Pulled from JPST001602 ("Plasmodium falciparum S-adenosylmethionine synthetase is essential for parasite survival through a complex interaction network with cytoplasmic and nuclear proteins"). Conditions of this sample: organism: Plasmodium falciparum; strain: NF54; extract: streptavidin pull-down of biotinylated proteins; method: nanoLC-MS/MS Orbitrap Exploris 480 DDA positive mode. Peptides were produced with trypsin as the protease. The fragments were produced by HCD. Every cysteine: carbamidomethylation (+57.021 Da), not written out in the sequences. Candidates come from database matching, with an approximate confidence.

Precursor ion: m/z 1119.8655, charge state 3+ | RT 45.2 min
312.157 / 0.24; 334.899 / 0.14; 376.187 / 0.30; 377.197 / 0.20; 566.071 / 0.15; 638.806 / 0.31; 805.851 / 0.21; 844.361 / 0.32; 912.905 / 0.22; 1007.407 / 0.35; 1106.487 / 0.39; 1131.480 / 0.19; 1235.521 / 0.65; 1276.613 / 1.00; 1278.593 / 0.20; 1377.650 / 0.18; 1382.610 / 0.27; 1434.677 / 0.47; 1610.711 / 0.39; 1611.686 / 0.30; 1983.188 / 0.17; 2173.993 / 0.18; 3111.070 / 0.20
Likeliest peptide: SDIDEHFYVEFLDITVGTPSVEENMIETK
How sure: probable, 90%
PTMs: none
Monoisotopic mass: 3356.5646 Da
Matched intensity: 75%
Bonds covered: 11 of 28
Assigned peaks:
| m/z | ion |
|---|---|
| 376.187 | internal VEF |
| 377.197 | y3+ |
| 638.806 | y11++ |
| 805.851 | b13++ |
| 844.361 | b7+ |
| 912.905 | b15++ |
| 1007.407 | b8+ |
| 1106.487 | b9+ |
| 1235.521 | b10+ |
| 1276.613 | y11+ |
| 1377.650 | y12+ |
| 1382.610 | b11+ |
| 1434.677 | y13+ |
| 1610.711 | b13+ |